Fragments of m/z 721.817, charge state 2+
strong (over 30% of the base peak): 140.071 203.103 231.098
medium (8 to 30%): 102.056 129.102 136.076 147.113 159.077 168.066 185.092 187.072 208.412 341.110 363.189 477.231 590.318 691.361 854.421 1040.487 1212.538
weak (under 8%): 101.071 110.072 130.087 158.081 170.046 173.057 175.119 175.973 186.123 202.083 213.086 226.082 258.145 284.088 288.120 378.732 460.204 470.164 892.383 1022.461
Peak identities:
y1	147.113
y3	363.189
y4	477.231
y5	590.318
y6	691.361
y7	854.421
y9	1040.487
y11	1212.538
b2	231.098
b3	288.120
y1-H2O	129.102
y1-NH3	130.087
y2-H2O	258.145
y4-NH3	460.204
b2-H2O	213.086
a2	203.103
EG-CO internal	159.077
GD internal	173.057
EG internal	187.072
NS internal	202.083
immonium E	102.056
immonium Y	136.076
Best match: TEGDGEYTLNSEK (prob. 99%)
Calculated monoisotopic mass: 1441.6209 Da
Bonds covered: 9 of 12
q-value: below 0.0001
Neutral mass: 1441.619 Da

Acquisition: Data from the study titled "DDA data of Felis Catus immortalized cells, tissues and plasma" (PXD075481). Sample species: Felis catus. Conditions of this sample: material: brain tissue; health: healthy. Cleavage enzyme: trypsin. MS2 spectra: HCD, acquired on Q Exactive HF.